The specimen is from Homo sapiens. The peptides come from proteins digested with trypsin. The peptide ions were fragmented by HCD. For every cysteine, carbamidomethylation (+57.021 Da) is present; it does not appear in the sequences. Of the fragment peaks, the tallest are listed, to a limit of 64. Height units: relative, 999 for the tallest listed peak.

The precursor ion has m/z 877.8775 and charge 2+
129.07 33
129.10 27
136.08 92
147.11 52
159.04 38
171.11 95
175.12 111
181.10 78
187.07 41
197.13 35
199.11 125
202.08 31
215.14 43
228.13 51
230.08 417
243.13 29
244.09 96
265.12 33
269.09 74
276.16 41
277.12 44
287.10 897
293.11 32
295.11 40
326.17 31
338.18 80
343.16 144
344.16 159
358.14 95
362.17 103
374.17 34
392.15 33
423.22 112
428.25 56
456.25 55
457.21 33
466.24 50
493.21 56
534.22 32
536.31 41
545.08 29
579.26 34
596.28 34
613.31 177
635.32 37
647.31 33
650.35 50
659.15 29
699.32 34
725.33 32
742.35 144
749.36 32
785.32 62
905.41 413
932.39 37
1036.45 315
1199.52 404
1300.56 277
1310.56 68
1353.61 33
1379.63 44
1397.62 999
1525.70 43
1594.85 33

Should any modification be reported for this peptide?
Yes, carbamylation on the N-terminus.

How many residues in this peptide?
A total of 14 residues.

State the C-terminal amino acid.
R, arginine.

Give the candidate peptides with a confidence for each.
1) (+43.01)-DAGAPTYMYEFQYR	very high, 99%

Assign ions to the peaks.
m/z 175.12: y1+
m/z 338.18: y2+
m/z 466.24: y3+
m/z 613.31: y4+
m/z 742.35: y5+
m/z 905.41: y6+
m/z 1036.45: y7+
m/z 1199.52: y8+
m/z 1300.56: y9+
m/z 1397.62: y10+
m/z 699.32: y10++
m/z 159.04: b1+
m/z 230.08: b2+
m/z 287.10: b3+
m/z 358.14: b4+
m/z 596.28: y4-NH3+
m/z 269.09: b3-H2O+
m/z 202.08: a2+
m/z 129.07: int(AG)
m/z 171.11: int(PT-CO)
m/z 181.10: int(PT-H2O)
m/z 199.11: int(PT)
m/z 265.12: int(TY)
m/z 277.12: int(EF)
m/z 293.11: int(YE)
m/z 295.11: int(YM)
m/z 344.16: int(PTY-H2O)
m/z 362.17: int(PTY)
m/z 493.21: int(PTYM)
m/z 785.32: int(PTYMYE)
m/z 136.08: immonium Y

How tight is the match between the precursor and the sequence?
From the calculated m/z, 877.8776, an error of -0.1 ppm follows.